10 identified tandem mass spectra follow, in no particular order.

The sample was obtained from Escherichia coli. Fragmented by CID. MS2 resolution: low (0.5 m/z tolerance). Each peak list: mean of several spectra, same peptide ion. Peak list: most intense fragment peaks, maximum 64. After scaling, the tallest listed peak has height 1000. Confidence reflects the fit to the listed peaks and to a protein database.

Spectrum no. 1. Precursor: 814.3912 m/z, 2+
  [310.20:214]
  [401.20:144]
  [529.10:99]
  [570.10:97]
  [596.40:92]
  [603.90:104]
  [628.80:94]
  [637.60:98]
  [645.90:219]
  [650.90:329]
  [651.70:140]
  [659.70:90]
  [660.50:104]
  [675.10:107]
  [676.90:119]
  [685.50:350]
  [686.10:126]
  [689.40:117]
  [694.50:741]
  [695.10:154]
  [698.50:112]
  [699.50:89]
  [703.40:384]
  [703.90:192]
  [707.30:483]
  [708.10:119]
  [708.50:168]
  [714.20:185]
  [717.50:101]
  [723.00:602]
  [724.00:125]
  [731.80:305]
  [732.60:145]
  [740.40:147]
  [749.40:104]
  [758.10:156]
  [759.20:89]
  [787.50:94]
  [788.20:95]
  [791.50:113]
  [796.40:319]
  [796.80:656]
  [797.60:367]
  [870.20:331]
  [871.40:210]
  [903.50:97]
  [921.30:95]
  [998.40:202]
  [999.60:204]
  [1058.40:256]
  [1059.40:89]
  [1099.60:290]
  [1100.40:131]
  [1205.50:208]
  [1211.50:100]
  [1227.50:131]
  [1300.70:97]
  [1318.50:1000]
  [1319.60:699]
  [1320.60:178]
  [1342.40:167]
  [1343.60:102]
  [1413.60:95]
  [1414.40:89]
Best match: LTADQTQYHFLSGF, probability 99%
Explained intensity: 45%; Protein match: Phosphoenolpyruvate carboxykinase (ATP) (pckA, P22259); Residues the ladder does not order: L1-T2
Fragment annotation:
ion	m/z
y3 +SGF	310.20
y5 +FL	570.10
y6 +H	707.30
y7 +Y	870.20
y8 +Q	998.40
y9 +T	1099.60
y10 +Q	1227.50
y11 +D	1342.40
y12 +A	1413.60
b4	401.20
b5 +Q	529.10
b8 +TQY	921.30
b9 +H	1058.40
b10 +F	1205.50
b11 +L	1318.50
b12++ +S	703.40
b13++ +G	731.80
b7-H2O	740.40
b8-H2O	903.50
b11-H2O	1300.70
y13++ or b7	758.10
b9 13C	1059.40
y9 13C	1100.40
b11 13C	1319.60
y11 13C	1343.60
y12 13C	1414.40

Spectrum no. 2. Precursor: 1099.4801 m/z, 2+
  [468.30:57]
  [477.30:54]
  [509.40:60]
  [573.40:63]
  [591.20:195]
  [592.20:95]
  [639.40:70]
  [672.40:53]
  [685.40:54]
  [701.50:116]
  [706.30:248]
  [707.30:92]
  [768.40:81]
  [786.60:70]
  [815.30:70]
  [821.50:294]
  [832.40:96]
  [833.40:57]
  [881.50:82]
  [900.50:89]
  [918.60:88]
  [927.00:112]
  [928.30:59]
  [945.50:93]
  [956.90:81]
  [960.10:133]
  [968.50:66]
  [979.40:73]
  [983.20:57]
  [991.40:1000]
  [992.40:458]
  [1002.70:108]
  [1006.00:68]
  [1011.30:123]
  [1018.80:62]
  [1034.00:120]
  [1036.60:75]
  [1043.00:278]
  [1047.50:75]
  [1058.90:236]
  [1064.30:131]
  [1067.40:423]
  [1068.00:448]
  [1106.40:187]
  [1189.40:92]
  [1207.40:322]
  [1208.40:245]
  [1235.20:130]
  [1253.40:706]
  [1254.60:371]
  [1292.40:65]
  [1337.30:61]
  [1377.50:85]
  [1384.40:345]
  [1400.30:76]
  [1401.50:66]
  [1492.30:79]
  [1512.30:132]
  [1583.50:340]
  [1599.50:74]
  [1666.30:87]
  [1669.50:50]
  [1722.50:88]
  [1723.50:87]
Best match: IPAWM(ox)AQMFDGLDDDAETR, probability 95%
Explained intensity: 60%; Protein match: 5,10-methylenetetrahydrofolate reductase (metF, P0AEZ1); Residues the ladder does not order: P2-W4, G11-L12, A16-R19
Fragment annotation:
ion	m/z
y5	591.20
y6 +D	706.30
y7 +D	821.50
y9 +GL	991.40
y10 +D	1106.40
y11 +F	1253.40
y12 +M	1384.40
y13 +Q	1512.30
y14 +A	1583.50
y18++	1043.00
b4	468.30
b8	945.50
b10 +FD	1207.40
b12 +GL	1377.50
b15 +DDD	1722.50
y18-H2O++	1034.00
b8-NH3	928.30
b10-H2O	1189.40
y5 13C	592.20
y6 13C	707.30
y9 13C	992.40
b10 13C	1208.40
y11 13C	1254.60
b15 13C	1723.50

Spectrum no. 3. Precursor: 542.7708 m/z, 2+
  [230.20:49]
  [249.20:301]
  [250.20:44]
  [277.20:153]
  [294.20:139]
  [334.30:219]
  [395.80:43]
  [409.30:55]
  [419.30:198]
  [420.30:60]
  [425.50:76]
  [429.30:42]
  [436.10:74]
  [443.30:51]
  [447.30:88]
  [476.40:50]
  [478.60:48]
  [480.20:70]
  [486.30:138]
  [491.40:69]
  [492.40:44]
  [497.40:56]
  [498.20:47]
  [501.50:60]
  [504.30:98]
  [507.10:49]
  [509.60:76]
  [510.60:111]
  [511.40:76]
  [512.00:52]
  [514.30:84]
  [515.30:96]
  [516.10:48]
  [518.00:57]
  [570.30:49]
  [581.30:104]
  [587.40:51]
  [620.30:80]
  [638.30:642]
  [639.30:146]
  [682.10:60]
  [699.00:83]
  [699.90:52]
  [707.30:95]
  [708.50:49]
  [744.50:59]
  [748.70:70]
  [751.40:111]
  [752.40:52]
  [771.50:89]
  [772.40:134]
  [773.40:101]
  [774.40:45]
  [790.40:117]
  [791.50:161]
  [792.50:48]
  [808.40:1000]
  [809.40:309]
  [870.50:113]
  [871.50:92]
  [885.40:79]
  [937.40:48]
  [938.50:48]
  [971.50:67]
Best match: LYGLGTADM(ox)K, probability 99%
Explained intensity: 63%; Protein match: Acetylornithine deacetylase (argE, P23908); Residues the ladder does not order: none
Fragment annotation:
ion	m/z
y2 +M(ox)K	294.20
y3 +D	409.30
y4 +A	480.20
y5 +T	581.30
y6 +G	638.30
y7 +L	751.40
y8 +G	808.40
y9 +Y	971.50
b2 +LY	277.20
b3 +G	334.30
b4 +L	447.30
b5 +G	504.30
b8 +TAD	791.50
b9 +M(ox)	938.50
y6-H2O	620.30
y8-H2O	790.40
b4-H2O	429.30
b6-H2O	587.40
a2	249.20
a4	419.30
b5-H2O or y9++	486.30
y6 13C	639.30
y7 13C	752.40
b8 13C	792.50
y8 13C	809.40

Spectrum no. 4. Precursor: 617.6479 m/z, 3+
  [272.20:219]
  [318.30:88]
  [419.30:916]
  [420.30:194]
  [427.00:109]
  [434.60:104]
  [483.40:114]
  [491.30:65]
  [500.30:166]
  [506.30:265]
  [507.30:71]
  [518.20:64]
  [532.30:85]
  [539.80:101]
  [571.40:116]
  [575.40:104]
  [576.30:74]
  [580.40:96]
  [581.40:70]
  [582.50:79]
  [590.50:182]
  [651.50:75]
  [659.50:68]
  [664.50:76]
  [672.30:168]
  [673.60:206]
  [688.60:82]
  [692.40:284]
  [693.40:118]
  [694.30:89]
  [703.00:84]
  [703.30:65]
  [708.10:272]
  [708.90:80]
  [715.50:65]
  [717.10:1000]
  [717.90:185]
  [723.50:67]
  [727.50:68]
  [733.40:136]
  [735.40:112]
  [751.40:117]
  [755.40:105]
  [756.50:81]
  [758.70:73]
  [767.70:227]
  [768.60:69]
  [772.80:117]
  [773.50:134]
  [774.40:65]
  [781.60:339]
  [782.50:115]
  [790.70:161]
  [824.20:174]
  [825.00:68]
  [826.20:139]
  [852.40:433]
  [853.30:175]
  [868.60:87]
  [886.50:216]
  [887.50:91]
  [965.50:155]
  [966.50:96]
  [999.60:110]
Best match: GM(ox)LTGPVTILC(cam)WSFPR, probability 99%
Explained intensity: 73%; Protein match: 5-methyltetrahydropteroyltriglutamate--homocysteine methyltransferase (metE, P25665); Residues the ladder does not order: G1-M2, T4-G5, P6-V7, P15-R16
Fragment annotation:
ion	m/z
y2 +PR	272.20
y3 +F	419.30
y4 +S	506.30
y5 +W	692.40
y6 +C(cam)	852.40
y7 +L	965.50
y7++	483.40
y8++ +I	539.80
y9++ +T	590.50
y11++ +PV	688.60
y13++ +TG	767.70
y14++ +L	824.20
b3 +GM(ox)L	318.30
b7	672.30
b8 +T	773.50
b9 +I	886.50
b10 +L	999.60
b10++	500.30
b11++ +C(cam)	580.40
b12++ +W	673.60
b14++ +SF	790.70
b8-H2O	755.40
b10-H2O++	491.30
b11-H2O++	571.40
b12-H2O++	664.50
b14-H2O++	781.60
b13-H2O++ or y12-H2O++	708.10
y12++ or b13++	717.10
y3 13C	420.30
y4 13C	507.30
y5 13C	693.40
b8 13C	774.40
y6 13C	853.30
b9 13C	887.50
y7 13C	966.50

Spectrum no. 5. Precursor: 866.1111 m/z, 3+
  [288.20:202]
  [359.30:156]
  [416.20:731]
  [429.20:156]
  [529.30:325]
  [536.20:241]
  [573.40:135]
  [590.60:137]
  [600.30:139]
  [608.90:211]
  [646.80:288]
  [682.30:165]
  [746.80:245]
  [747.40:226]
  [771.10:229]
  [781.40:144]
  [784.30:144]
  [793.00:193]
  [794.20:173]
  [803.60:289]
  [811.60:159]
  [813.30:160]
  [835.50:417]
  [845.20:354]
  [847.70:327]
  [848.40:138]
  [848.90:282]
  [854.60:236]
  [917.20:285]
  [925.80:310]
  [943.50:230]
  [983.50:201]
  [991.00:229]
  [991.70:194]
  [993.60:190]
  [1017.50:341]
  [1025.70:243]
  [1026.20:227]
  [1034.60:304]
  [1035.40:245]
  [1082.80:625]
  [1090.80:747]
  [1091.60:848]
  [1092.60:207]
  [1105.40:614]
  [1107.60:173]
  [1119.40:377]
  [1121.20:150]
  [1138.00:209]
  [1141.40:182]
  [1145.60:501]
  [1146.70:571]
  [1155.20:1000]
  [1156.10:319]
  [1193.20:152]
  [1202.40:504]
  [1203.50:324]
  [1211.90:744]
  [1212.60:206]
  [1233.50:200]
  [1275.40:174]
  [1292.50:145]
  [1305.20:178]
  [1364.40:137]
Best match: LLTAHPDVQAVFAQNDEM(ox)ALGALR, probability 99%
Explained intensity: 39%; Protein match: Ribose import binding protein RbsB (rbsB, P02925); Residues the ladder does not order: L1-H5, P6-Q9, A10-V11, D16-E17
Fragment annotation:
ion	m/z
y2 +LR	288.20
y3 +A	359.30
y4 +G	416.20
y5 +L	529.30
y6 +A	600.30
y7 +M(ox)	747.40
y10 +NDE	1105.40
y11 +Q	1233.50
y15++	811.60
b5	536.20
b11	1145.60
b11++	573.40
b12++ +F	646.80
b13++ +A	682.30
b15++ +QN	803.60
b17++ +DE	925.80
b19++ +M(ox)A	1034.60
b21++ +LG	1119.40
b22++ +A	1155.20
b23++ +L	1211.90
b19-H2O++	1025.70

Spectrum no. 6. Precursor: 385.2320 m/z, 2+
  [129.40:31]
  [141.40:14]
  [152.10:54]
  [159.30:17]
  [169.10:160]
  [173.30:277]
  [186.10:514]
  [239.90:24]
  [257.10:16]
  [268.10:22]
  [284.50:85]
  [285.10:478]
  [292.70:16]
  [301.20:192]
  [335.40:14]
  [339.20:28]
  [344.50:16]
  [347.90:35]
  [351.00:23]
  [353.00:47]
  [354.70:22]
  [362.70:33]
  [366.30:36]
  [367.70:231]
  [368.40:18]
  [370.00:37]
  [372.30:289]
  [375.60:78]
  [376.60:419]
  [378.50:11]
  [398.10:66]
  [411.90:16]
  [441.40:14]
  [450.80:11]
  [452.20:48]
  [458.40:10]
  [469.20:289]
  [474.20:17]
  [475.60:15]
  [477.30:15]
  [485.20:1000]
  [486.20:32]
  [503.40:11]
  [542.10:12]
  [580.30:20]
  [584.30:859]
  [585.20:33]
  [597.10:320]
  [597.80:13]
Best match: GQVLAKPG, probability 99%
Explained intensity: 83%; Residues the ladder does not order: G1-Q2, P7-G8
Fragment annotation:
ion	m/z
y2 +PG	173.30
y3 +K	301.20
y4 +A	372.30
y5 +L	485.20
y6 +V	584.30
b2 +GQ	186.10
b3 +V	285.10
b4 +L	398.10
b5 +A	469.20
b6 +K	597.10
b2-NH3	169.10
b3-NH3	268.10
b5-NH3	452.20
b6-NH3	580.30
precursor-H2O++	376.60
y5 13C	486.20
y6 13C	585.20

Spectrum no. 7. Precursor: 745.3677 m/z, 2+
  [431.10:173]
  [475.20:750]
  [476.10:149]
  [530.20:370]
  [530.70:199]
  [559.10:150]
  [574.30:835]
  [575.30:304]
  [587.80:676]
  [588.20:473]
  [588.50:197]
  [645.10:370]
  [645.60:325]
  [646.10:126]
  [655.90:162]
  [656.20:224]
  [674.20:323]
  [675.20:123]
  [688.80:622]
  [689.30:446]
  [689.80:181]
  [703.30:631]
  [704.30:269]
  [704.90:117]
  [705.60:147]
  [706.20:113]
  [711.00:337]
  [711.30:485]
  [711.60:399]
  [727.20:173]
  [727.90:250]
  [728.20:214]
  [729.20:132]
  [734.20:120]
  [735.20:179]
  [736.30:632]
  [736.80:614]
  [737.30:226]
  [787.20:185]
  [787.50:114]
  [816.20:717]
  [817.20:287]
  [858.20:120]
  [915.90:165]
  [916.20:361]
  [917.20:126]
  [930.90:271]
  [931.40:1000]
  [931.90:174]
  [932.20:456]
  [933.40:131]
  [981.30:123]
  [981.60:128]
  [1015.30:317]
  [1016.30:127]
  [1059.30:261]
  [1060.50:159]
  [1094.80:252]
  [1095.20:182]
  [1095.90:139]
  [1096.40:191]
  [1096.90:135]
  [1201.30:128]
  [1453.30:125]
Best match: ISDDKDLEVWNR, probability 99%
Explained intensity: 50%; Protein match: Ribonucleoside-diphosphate reductase 2 subunit beta (nrdF, P37146); Residues the ladder does not order: W10-R12
Fragment annotation:
ion	m/z
y3 +WNR	475.20
y4 +V	574.30
y5 +E	703.30
y6 +L	816.20
y7 +D	931.40
y8++ +K	530.20
y9++ +D	587.80
y10++ +D	645.10
y11++ +S	688.80
b4	431.10
b5 +K	559.10
b6 +D	674.20
b7 +L	787.20
b9 +EV	1015.30
b6-H2O	656.20
precursor-H2O++	736.30
y3 13C	476.10
y4 13C	575.30
b6 13C	675.20
y5 13C	704.30
y6 13C	817.20
b9 13C	1016.30

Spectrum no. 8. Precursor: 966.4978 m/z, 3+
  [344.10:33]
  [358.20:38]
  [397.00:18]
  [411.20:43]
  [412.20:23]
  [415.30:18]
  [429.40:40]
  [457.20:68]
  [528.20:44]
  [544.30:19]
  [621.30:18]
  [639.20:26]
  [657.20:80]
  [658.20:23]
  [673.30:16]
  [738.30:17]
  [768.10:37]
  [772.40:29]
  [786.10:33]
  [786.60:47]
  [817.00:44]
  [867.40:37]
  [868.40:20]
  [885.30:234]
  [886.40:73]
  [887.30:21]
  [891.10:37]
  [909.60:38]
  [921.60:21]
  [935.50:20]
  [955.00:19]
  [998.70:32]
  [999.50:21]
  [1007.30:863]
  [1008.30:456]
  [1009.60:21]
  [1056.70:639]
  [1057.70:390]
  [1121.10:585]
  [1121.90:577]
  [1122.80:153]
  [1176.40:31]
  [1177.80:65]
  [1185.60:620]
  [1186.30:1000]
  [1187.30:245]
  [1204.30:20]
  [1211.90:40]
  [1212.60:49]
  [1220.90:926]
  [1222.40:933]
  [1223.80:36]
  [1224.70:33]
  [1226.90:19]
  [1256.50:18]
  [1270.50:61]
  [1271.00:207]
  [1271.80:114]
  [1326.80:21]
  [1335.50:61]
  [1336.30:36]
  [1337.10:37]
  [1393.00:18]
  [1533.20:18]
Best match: LDEVAEEVPVALVYNGISHVVMMASPK, probability 90%
Explained intensity: 48%; Protein match: Sulfur carrier protein FdhD (fdhD, P32177); Residues the ladder does not order: L1-E3, P9-L12, V13-K27
Fragment annotation:
ion	m/z
y15++	817.00
y19++	1007.30
y20++ +V	1056.70
y21++ +E	1121.10
y22++ +E	1185.60
y23++ +A	1220.90
y24++ +V	1271.00
b3 +LDE	358.20
b4 +V	457.20
b5 +A	528.20
b6 +E	657.20
b7 +E	786.10
b8 +V	885.30
b6-H2O	639.20
b8-H2O	867.40
b19-H2O++	1009.60
b6 13C	658.20
b8-H2O 13C	868.40
b8 13C	886.40

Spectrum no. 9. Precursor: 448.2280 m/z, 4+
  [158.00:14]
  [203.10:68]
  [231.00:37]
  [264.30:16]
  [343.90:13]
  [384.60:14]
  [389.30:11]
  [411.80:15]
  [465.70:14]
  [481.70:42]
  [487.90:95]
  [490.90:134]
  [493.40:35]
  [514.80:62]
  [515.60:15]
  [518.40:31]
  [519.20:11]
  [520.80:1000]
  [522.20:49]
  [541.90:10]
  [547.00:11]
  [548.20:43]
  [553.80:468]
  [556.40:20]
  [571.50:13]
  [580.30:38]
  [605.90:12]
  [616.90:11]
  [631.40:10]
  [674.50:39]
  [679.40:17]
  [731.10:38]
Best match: MVVLDHDPDHIETLR, probability 99%
Explained intensity: 81%; Protein match: Glutathione-regulated potassium-efflux system protein KefC (kefC, P03819); Residues the ladder does not order: D5-D7, P8-H10, E12-R15
Fragment annotation:
ion	m/z
y4	518.40
y8++	490.90
y11++ +DHD	674.50
y12++ +L	731.10
y12+++	487.90
y13+++ +V	520.80
y14+++ +V	553.80
b2 +MV	231.00
b10++	580.30
a2	203.10

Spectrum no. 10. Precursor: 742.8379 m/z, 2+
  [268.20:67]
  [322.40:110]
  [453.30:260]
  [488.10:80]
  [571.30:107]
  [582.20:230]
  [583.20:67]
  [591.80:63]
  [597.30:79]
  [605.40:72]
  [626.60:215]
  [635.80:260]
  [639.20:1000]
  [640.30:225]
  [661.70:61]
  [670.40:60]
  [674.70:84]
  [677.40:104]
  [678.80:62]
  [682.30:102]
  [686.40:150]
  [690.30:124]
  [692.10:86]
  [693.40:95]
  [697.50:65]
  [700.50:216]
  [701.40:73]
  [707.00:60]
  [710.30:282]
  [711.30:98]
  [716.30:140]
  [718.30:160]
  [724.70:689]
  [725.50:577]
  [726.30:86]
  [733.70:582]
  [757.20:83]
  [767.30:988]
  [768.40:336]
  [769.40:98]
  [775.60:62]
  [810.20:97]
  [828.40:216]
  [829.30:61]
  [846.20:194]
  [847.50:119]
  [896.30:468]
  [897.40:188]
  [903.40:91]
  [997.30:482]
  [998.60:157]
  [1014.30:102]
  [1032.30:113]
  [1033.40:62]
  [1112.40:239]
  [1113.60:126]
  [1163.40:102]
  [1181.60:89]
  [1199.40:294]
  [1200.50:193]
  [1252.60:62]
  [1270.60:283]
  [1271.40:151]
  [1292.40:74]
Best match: ITASDTEGAGEMFR, probability 99%
Explained intensity: 70%; Protein match: Asparagine--tRNA ligase (asnS, P0A8M0); Residues the ladder does not order: F13-R14
Fragment annotation:
ion	m/z
y3 +MFR	453.30
y4 +E	582.20
y5 +G	639.20
y6 +A	710.30
y7 +G	767.30
y8 +E	896.30
y9 +T	997.30
y10 +D	1112.40
y11 +S	1199.40
y12 +A	1270.60
y12++	635.80
y13++ +T	686.40
b5	488.10
b7 +TE	718.30
b9 +GA	846.20
b10 +G	903.40
b11 +E	1032.30
b12 +M	1163.40
y12-H2O	1252.60
y13-H2O++	677.40
b3-H2O	268.20
b6-H2O	571.30
b8-H2O	757.20
b9-H2O	828.40
b11-H2O	1014.30
b13-H2O	1292.40
a7	690.30
precursor-H2O++	733.70
y4 13C	583.20
y5 13C	640.30
y6 13C	711.30
y7 13C	768.40
y8 13C	897.40
b11 13C	1033.40
y10 13C	1113.60
y11 13C	1200.50
y12 13C	1271.40